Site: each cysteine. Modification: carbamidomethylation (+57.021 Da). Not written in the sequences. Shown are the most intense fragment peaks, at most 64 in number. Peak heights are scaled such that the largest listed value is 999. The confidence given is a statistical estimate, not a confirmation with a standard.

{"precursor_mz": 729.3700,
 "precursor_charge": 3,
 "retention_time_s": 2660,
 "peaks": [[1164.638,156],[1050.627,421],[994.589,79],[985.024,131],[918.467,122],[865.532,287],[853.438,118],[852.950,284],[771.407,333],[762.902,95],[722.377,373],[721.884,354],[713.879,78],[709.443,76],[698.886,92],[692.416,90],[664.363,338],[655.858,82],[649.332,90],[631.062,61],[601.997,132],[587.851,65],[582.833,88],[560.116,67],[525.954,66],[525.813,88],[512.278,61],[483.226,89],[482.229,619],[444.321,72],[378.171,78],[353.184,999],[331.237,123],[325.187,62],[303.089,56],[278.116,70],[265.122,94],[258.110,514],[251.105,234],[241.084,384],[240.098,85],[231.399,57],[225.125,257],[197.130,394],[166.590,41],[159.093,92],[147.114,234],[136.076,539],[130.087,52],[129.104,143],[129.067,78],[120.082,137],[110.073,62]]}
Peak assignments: {"y1": 147.114, "y3": 331.237, "y4": 444.321, "y6": 709.443, "y8": 865.532, "y11": 1050.627, "y11(2+)": 525.813, "y12(2+)": 582.833, "y13(2+)": 664.363, "y14(2+)": 721.884, "y15(2+)": 771.407, "y16(2+)": 852.950, "b2": 225.125, "b3": 353.184, "b4": 482.229, "y1-18": 129.104, "y1-17": 130.087, "y6-17": 692.416, "y13-17(2+)": 655.858, "y15-17(2+)": 762.902, "a2": 197.130, "a3": 325.187, "internal-GA": 129.067, "internal-QE-18": 240.098, "internal-QE": 258.110, "internal-YN": 278.116, "internal-YVD": 378.171, "imm(H)": 110.073, "imm(Y)": 136.076}
Match: [-17.0265]-QIQEYVDYNGGAGVQHIALK (prob. 99%)
Monoisotopic mass: 2185.0804 Da | Precursor error: +3.6 ppm | Precursor neutral mass: 2185.088 Da

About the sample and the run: Sample: Homo sapiens. The peptide ions were fragmented by HCD.